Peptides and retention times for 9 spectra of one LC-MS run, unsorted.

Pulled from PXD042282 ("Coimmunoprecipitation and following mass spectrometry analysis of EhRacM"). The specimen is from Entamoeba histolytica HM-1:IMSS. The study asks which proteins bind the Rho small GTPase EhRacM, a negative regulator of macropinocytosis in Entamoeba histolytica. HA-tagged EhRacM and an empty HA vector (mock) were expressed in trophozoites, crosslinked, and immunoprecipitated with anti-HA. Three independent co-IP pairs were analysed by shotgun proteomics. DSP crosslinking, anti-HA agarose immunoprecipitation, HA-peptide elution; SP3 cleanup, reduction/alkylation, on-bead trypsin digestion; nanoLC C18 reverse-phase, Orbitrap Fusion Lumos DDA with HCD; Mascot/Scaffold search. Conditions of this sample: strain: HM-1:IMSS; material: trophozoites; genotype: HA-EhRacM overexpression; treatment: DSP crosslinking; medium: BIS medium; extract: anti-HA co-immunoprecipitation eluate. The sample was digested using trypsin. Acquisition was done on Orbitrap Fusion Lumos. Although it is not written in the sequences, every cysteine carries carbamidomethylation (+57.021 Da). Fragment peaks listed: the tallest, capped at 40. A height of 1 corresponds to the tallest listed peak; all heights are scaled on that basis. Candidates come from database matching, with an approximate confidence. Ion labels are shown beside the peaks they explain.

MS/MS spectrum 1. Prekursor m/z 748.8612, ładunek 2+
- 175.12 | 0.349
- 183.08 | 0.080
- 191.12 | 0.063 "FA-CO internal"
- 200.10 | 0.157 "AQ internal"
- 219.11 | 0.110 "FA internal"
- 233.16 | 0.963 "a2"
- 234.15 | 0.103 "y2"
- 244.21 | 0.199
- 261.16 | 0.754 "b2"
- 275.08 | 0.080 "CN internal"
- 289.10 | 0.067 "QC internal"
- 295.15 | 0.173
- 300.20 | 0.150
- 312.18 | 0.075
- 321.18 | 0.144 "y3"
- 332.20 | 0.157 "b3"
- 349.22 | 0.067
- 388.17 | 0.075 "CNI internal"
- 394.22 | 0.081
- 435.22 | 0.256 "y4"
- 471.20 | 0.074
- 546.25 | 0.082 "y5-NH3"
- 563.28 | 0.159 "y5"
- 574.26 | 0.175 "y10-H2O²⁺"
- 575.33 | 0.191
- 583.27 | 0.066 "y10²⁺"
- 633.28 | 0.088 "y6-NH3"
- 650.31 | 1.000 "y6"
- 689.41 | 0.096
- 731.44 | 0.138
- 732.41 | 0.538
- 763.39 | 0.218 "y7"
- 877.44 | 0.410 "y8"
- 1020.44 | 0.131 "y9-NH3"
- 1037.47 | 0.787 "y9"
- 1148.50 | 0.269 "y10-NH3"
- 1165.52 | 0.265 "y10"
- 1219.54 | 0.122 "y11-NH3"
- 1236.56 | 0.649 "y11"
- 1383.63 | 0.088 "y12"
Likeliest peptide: IFAQCNISQNSSK
Confidence: 99%
Elution time: 39.1 minutes

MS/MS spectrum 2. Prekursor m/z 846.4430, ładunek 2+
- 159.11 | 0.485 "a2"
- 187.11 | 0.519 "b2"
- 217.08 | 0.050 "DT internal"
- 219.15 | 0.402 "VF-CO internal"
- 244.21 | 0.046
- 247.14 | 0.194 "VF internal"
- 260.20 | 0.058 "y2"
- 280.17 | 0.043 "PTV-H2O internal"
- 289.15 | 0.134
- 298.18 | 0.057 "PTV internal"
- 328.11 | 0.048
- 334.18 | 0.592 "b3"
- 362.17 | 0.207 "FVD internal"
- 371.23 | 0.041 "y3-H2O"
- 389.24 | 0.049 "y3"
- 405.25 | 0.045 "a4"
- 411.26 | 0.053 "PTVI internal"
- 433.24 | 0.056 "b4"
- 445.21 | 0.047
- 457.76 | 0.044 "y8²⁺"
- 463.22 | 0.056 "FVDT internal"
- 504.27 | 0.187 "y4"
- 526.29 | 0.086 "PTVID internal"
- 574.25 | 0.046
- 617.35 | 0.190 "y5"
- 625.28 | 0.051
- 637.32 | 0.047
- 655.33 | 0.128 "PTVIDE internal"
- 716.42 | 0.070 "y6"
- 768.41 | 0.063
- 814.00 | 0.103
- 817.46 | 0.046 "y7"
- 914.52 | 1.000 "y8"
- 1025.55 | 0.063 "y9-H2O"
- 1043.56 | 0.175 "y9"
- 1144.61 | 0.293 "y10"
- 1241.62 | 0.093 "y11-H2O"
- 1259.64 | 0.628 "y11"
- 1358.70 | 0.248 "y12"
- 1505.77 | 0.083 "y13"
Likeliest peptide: SVFVDTEPTVIDEIK
Confidence: 99%
Elution time: 70.5 minutes

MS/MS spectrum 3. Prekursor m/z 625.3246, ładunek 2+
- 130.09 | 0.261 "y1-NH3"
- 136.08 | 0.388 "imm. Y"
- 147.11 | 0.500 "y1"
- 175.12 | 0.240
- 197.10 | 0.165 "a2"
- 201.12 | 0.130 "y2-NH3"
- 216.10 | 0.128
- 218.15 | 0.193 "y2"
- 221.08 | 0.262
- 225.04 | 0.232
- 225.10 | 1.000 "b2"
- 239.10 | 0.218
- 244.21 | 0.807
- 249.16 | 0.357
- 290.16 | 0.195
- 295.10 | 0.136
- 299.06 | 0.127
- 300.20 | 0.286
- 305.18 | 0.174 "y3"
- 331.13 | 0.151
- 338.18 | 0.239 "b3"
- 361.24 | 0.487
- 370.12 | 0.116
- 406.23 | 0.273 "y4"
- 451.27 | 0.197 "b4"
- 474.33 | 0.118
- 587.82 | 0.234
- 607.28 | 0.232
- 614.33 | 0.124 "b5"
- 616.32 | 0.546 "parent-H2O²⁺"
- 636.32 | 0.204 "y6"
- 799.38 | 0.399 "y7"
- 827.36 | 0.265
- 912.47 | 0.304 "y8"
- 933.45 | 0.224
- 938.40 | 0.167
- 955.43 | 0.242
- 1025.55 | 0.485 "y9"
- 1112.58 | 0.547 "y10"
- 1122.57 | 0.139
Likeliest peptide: HSLIYTETSAK
Confidence: 99%
Elution time: 35.3 minutes

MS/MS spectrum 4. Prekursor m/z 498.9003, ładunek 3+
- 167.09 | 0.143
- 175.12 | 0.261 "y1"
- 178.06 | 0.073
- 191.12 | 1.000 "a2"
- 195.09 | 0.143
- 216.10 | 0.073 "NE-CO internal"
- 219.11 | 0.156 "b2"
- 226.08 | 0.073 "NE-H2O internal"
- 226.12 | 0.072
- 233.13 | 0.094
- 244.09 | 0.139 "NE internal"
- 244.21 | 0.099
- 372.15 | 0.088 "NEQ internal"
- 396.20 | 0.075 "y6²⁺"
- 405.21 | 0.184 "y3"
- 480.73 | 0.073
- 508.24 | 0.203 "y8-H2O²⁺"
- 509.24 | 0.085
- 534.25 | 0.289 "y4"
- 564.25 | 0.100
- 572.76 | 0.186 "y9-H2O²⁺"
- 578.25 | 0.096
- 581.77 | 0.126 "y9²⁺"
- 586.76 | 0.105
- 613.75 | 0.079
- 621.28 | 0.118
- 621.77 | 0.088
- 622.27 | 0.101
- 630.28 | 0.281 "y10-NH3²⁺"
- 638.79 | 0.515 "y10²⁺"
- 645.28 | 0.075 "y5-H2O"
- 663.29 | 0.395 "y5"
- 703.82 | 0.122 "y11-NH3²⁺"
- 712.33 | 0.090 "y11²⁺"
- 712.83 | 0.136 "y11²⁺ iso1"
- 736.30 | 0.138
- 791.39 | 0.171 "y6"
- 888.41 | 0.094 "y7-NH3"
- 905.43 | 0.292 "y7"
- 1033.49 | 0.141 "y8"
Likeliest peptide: AFNEQNKEETER
Confidence: 99%
Elution time: 22.2 minutes

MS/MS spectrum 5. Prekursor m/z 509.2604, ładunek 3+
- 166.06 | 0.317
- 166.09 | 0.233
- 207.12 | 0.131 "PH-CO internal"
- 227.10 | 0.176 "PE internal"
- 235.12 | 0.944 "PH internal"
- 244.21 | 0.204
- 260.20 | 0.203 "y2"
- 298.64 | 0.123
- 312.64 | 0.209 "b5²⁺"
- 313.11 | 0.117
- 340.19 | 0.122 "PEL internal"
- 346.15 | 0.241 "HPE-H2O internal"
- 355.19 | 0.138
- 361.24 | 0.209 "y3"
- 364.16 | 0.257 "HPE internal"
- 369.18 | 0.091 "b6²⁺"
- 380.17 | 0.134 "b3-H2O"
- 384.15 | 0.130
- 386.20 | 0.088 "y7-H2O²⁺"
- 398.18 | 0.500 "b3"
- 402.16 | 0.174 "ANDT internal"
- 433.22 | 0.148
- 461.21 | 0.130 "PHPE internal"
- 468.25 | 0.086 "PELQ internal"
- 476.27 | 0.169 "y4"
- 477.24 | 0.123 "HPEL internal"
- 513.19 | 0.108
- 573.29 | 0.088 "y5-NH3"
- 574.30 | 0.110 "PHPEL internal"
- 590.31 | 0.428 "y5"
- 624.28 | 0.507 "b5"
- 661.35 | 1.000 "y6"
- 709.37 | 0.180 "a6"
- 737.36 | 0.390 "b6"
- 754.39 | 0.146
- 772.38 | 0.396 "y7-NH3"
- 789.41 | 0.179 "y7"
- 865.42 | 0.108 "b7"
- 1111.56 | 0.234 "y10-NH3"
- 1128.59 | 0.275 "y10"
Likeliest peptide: YPHPELQANDTIK
Confidence: 99%
Elution time: 45.4 minutes

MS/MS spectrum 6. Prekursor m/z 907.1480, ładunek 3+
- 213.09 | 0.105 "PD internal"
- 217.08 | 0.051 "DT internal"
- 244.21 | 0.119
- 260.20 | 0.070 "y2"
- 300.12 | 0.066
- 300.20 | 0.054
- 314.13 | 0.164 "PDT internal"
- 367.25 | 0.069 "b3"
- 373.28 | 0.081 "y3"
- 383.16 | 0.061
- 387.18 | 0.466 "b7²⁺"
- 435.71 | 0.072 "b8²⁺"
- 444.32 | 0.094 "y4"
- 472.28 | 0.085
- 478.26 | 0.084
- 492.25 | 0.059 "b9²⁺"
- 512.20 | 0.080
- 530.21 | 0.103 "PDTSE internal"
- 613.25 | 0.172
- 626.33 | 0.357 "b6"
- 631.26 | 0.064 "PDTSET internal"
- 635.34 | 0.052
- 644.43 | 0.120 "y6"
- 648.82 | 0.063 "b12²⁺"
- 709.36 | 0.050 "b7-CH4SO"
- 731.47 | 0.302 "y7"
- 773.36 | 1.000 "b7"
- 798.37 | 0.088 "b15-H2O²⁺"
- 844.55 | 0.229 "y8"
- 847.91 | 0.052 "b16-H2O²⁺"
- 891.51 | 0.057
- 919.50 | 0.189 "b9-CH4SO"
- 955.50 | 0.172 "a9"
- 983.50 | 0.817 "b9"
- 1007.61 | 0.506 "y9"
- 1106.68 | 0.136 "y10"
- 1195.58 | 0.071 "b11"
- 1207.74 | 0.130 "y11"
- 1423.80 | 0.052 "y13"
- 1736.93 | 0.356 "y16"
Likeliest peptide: RPISGDM(ox)PLPDTSETVYISSLALLK
Confidence: 99%
Elution time: 80.0 minutes

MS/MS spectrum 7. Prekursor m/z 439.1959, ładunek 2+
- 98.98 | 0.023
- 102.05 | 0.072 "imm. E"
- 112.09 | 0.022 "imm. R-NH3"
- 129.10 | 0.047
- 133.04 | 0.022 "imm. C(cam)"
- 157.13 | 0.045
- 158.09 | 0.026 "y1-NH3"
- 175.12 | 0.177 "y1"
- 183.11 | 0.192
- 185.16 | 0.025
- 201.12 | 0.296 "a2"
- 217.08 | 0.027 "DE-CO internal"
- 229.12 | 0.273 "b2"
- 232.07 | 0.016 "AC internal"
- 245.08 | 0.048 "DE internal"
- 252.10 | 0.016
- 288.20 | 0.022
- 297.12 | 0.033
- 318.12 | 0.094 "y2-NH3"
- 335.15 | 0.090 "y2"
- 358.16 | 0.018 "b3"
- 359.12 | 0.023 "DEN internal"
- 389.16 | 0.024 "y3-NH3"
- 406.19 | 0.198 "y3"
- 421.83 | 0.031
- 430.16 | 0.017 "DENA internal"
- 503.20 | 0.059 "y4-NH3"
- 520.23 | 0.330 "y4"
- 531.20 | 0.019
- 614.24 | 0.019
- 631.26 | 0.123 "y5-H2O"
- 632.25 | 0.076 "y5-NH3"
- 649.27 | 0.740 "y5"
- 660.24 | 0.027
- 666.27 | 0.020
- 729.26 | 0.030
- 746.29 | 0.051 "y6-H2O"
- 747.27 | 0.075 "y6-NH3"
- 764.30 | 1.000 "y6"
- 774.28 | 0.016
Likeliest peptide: LDENACR
Confidence: 99%
Elution time: 18.6 minutes

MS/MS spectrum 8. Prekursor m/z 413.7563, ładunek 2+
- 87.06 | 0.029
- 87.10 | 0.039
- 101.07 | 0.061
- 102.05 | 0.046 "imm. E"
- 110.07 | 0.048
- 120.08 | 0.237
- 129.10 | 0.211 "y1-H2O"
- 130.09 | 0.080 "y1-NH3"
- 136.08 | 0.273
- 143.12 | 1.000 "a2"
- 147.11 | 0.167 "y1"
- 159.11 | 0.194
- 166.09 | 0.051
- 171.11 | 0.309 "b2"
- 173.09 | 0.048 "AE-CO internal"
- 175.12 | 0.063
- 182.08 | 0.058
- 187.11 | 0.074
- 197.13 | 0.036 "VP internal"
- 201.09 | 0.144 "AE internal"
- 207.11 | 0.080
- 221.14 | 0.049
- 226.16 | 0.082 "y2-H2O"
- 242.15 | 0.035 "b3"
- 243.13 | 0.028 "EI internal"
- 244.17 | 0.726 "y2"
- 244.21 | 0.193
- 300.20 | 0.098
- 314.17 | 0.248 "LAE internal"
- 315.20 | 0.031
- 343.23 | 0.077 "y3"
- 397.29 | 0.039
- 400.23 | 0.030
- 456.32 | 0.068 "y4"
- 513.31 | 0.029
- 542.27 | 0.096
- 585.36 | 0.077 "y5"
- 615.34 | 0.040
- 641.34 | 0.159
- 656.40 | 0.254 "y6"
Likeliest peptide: GLAEIVPK
Confidence: 99%
Elution time: 51.1 minutes

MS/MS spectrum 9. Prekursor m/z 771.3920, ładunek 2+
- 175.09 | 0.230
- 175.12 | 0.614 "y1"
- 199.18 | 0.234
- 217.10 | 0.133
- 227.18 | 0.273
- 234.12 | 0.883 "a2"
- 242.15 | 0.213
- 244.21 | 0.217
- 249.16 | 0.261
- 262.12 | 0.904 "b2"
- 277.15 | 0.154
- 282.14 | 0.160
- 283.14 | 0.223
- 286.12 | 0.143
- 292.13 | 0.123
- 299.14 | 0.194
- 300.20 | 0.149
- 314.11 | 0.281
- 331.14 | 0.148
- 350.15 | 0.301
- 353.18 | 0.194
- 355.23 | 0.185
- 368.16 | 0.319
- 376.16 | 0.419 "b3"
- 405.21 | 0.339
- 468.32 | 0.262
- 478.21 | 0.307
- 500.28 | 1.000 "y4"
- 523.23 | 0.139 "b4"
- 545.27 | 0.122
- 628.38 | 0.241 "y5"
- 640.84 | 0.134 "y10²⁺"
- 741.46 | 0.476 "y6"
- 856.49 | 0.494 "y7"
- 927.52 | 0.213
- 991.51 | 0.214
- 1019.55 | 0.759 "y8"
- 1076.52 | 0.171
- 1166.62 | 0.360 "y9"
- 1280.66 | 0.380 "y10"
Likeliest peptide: NFNFYDLKPLDR
Confidence: 99%
Elution time: 69.4 minutes